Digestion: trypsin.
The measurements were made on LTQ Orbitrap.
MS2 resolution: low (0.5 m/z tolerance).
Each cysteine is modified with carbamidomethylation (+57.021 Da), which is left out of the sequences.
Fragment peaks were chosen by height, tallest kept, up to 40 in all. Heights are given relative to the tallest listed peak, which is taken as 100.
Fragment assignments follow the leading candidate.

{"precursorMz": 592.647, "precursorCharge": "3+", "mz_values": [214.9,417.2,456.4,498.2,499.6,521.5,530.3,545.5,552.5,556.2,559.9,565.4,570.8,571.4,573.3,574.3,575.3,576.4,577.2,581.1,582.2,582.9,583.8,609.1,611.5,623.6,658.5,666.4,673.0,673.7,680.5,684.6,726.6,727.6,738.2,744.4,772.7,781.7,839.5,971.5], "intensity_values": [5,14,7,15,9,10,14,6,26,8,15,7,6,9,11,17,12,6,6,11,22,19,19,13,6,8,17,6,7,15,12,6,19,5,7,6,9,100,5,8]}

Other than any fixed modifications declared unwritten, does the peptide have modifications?
Modifications to report: none.

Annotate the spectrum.
417.2 is y3 +QNR, 530.3 is y4 +I, 658.5 is y5 +Q, 552.5 is y9^2+, 609.1 is y10^2+ +L, 673.7 is y11^2+ +E, 738.2 is y12^2+ +E, 781.7 is y13^2+ +S, 521.5 is y13^3+, 971.5 is b9, 559.9 is b10^2+ +F, 680.5 is b12^2+ +QI, 744.4 is b13^2+ +Q

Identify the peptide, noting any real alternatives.
DVSEELGKLFQIQNR (near certain)